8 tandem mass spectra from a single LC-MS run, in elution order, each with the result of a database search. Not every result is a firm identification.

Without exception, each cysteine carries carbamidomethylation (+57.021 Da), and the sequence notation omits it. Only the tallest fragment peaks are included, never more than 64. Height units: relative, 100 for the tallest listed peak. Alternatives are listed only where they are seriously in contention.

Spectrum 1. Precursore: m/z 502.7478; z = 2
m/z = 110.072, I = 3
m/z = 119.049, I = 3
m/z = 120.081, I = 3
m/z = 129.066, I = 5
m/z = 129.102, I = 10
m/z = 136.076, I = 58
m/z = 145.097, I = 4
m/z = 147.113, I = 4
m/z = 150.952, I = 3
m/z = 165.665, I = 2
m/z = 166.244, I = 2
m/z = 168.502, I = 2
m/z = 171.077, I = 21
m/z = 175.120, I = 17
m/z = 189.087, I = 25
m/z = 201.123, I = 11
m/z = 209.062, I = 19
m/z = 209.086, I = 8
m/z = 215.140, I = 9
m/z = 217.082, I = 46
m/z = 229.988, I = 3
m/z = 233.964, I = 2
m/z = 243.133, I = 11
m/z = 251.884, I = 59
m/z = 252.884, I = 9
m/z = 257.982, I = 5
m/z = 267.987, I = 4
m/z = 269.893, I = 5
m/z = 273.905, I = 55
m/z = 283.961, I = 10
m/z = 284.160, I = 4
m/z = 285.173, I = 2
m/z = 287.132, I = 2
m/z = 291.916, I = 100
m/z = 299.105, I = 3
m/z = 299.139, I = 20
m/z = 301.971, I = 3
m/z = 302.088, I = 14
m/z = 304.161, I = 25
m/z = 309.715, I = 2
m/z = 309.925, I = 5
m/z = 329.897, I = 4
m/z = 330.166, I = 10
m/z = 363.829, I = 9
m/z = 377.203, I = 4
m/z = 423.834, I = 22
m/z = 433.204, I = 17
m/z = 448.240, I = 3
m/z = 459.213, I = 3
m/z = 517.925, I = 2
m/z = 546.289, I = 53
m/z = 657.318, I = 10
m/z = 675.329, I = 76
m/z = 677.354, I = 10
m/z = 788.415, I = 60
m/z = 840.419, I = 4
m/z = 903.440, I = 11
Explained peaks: {"175.120": "y1", "304.161": "y2", "433.204": "y3", "546.289": "y4", "675.329": "y5", "788.415": "y6", "903.440": "y7", "217.082": "b2", "330.166": "b3", "459.213": "b4", "287.132": "y2-NH3", "657.318": "y5-H2O", "189.087": "a2"}
Proposed peptide: TDIELEER
Chance of being right: 0.50
Lower-ranked matches: TDLELEER (0.50)

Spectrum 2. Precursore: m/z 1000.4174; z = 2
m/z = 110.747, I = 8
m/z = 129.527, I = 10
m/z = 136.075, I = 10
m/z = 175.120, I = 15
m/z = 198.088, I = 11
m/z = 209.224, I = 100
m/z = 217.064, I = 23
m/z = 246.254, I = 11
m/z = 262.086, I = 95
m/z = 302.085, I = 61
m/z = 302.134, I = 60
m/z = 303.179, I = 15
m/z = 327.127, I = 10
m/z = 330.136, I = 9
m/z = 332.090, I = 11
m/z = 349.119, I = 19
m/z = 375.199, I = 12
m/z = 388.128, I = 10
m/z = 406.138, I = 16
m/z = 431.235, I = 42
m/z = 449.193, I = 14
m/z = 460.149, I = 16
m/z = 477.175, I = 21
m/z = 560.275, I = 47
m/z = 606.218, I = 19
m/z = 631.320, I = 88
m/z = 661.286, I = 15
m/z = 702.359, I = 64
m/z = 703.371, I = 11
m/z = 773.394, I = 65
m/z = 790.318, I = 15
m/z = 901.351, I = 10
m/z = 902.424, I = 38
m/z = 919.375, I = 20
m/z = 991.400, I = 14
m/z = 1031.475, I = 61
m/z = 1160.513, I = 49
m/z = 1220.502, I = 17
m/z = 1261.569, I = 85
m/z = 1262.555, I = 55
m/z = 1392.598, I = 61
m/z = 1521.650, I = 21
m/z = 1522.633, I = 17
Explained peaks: {"175.120": "y1", "303.179": "y2", "431.235": "y3", "560.275": "y4", "631.320": "y5", "702.359": "y6", "773.394": "y7", "902.424": "y8", "1031.475": "y9", "1160.513": "y10", "1261.569": "y11", "1392.598": "y12", "1521.650": "y13", "262.086": "b2", "349.119": "b3", "406.138": "b4", "477.175": "b5", "606.218": "b6", "198.088": "b2-CH4SO", "332.090": "b3-NH3", "388.128": "b4-H2O", "460.149": "b5-NH3"}
Proposed peptide: M[Oxidation]NSGAEMTEEEAAAEQQR at M+2
Chance of being right: 0.99
Molecular formula: C76H124N24O35S2; Theoretical neutral mass: 1996.8102 Da; Explained intensity: 63%; Order not shown by the fragments: M1-N2

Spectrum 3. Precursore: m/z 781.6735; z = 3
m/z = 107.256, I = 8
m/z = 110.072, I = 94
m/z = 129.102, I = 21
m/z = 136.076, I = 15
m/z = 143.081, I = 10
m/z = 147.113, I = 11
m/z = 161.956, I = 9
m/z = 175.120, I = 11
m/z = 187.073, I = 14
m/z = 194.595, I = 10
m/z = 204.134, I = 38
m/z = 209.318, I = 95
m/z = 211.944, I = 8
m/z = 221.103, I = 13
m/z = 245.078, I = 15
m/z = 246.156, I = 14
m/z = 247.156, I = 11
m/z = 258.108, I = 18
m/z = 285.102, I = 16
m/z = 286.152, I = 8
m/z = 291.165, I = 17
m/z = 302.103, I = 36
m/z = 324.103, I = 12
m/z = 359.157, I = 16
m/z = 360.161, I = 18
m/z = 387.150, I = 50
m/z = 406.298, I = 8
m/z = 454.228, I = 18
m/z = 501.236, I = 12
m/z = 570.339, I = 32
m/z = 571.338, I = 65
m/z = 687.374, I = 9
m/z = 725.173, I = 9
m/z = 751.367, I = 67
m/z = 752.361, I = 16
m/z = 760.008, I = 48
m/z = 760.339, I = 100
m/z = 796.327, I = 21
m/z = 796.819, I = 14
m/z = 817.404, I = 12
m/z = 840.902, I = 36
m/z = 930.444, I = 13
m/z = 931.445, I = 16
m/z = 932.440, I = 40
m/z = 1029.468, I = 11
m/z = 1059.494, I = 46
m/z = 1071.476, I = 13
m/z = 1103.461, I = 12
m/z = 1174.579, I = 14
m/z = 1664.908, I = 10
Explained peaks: {"147.113": "y1", "204.134": "y2", "291.165": "y3", "454.228": "y4", "751.367": "y7", "1029.468": "y19^2", "285.102": "b2", "796.327": "b14^2", "129.102": "y1-H2O", "221.103": "b2-CH4SO", "760.008": "p-CH4SO^3", "110.072": "Imm-H", "136.076": "Imm-Y", "760.339": "p-CH4SO^3 M+1"}
Proposed peptide: HM[Oxidation]DGNSVVFRDDSDPAEYSGK at M+1
Chance of being right: 0.90
Molecular formula: C97H144N28O38S; Theoretical neutral mass: 2340.9917 Da; Explained intensity: 40%; Order not shown by the fragments: H1-M2, D3-D14, P15-E17

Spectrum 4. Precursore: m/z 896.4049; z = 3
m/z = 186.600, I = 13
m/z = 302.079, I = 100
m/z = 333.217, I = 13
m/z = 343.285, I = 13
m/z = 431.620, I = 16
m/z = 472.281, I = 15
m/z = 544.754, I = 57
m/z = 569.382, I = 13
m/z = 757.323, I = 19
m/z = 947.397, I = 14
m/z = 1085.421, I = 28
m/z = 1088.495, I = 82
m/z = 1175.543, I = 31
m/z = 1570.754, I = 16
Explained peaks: {"472.281": "y4", "1088.495": "y10", "544.754": "y10^2", "1175.543": "y11", "1085.421": "b9"}
Proposed peptide: DHIETAECELVDVSPGCSSQPEVK at M+1
Chance of being right: 0.60

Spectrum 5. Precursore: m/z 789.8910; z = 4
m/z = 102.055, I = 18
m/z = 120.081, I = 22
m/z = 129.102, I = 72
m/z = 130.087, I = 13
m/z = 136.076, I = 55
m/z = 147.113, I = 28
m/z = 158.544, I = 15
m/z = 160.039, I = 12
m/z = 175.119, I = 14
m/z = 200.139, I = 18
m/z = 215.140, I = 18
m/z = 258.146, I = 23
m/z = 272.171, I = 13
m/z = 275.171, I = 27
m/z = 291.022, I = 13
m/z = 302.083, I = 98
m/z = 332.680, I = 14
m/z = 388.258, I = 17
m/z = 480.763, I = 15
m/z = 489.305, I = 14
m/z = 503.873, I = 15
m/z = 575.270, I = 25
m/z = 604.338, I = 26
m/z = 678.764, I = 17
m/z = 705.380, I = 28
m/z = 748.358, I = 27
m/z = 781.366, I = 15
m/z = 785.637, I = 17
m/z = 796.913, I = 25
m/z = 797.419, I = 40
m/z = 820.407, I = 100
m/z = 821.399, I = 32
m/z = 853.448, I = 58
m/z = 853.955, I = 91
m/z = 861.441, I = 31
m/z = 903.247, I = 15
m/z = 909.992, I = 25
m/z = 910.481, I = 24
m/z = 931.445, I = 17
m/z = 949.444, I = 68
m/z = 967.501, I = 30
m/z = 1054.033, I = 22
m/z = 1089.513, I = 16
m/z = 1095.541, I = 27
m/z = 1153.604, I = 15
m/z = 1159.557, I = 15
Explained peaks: {"147.113": "y1", "275.171": "y2", "388.258": "y3", "489.305": "y4", "604.338": "y5", "705.380": "y6", "820.407": "y7", "949.444": "y8", "748.358": "b7", "861.441": "b8", "480.763": "b9^2", "796.913": "b14^2", "853.448": "b15^2", "909.992": "b16^2", "967.501": "b17^2", "129.102": "y1-H2O", "130.087": "y1-NH3", "258.146": "y2-NH3", "931.445": "y8-H2O", "1089.513": "y10-H2O", "1095.541": "b20-NH3^2", "1159.557": "b21-H2O^2", "200.139": "internal AK", "215.140": "internal TI", "102.055": "Imm-E", "120.081": "Imm-F", "136.076": "Imm-Y", "797.419": "b14^2 M+1", "853.955": "b15^2 M+1"}
Proposed peptide: YSAKPSNIVAFREEILDDGTEDTDTIQK at M+1
Chance of being right: 0.99
Molecular formula: C136H215N35O51; Theoretical neutral mass: 3154.5306 Da; Explained intensity: 72%; Order not shown by the fragments: Y1-N7, A10-E14, D18-T20

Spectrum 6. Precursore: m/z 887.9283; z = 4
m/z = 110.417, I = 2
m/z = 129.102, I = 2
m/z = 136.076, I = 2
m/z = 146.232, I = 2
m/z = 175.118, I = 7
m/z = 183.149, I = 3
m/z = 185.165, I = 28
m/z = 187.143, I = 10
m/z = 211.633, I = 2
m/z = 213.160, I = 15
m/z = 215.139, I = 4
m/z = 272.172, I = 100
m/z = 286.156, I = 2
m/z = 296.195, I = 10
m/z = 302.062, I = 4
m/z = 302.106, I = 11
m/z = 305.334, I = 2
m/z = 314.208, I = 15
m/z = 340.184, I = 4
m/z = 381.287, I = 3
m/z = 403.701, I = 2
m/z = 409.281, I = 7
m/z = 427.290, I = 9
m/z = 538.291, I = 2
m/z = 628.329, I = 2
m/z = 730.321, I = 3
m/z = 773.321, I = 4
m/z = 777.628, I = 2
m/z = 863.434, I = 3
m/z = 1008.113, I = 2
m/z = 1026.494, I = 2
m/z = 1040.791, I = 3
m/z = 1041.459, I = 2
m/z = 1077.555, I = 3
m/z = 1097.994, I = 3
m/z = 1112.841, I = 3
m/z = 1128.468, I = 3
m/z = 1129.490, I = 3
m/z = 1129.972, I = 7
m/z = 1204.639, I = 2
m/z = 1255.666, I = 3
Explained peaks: {"175.118": "y1", "272.172": "y2", "773.321": "y6", "1128.468": "y9", "1129.490": "y19^2", "1040.791": "y27^3", "213.160": "b2", "314.208": "b3", "427.290": "b4", "296.195": "b3-H2O", "409.281": "b4-H2O", "185.165": "a2", "187.143": "internal TL-CO", "215.139": "internal TL", "340.184": "internal PIE", "136.076": "Imm-Y"}
Proposed peptide: LVTLVEAGQHLQPIEYCPAEAVAHM[Oxidation]PCEDPR at M+2
Chance of being right: 0.90
Molecular formula: C153H240N42O49S3; Theoretical neutral mass: 3545.6741 Da; Explained intensity: 75%; Order not shown by the fragments: L1-V2, V5-Q12, P13-V22, A23-M25, P26-D29

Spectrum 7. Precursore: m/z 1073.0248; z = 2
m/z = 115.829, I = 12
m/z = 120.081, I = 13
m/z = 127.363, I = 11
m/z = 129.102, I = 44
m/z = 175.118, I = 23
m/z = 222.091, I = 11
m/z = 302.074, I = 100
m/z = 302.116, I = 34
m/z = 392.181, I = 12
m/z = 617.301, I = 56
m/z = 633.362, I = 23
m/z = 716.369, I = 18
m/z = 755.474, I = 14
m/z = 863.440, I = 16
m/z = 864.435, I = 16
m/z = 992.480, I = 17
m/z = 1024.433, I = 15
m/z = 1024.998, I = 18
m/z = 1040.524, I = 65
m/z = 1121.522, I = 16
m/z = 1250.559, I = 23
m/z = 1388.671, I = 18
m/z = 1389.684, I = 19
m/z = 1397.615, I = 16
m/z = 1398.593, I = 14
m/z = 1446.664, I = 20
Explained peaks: {"175.118": "y1", "617.301": "y5", "716.369": "y6", "863.440": "y7", "992.480": "y8", "1121.522": "y9", "1250.559": "y10", "633.362": "b5", "392.181": "internal DYL", "120.081": "Imm-F", "864.435": "y7 M+1"}
Proposed peptide: IKDYLLM[Oxidation]EEEFVANQER at M+2
Chance of being right: 0.98
Molecular formula: C94H147N23O32S; Theoretical neutral mass: 2142.0303 Da; Explained intensity: 36%; Order not shown by the fragments: I1-L5, L6-M7, A13-E16

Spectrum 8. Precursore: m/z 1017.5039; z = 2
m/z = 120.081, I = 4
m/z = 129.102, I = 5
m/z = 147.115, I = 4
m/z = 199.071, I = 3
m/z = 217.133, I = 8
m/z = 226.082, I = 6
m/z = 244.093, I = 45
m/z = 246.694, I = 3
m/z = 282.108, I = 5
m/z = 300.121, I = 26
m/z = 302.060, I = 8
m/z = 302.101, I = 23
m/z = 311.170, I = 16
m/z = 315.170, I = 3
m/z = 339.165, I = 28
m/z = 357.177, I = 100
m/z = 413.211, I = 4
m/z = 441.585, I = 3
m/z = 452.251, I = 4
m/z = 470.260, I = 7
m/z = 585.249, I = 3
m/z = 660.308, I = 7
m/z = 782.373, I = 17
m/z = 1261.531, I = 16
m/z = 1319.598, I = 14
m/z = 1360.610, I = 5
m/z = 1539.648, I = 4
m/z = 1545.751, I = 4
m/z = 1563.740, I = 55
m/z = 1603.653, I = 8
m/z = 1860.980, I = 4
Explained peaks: {"147.115": "y1", "1319.598": "y10", "660.308": "y10^2", "1563.740": "y12", "782.373": "y12^2", "244.093": "b2", "357.177": "b3", "470.260": "b4", "129.102": "y1-H2O", "226.082": "b2-H2O", "339.165": "b3-H2O", "452.251": "b4-H2O", "120.081": "Imm-F"}
Proposed peptide: ENLIPFPSEFKYEYEK at M+1
Chance of being right: 0.90
Molecular formula: C97H137N19O29; Theoretical neutral mass: 2031.9830 Da; Explained intensity: 67%; Order not shown by the fragments: E1-N2, P5-F6, P7-E15

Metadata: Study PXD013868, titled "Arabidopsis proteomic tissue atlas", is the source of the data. organism=Arabidopsis thaliana. The sample: strain: Columbia-0; genotype: wild type. The digest was prepared with trypsin. MS/MS on Q Exactive HF, fragmentation by HCD.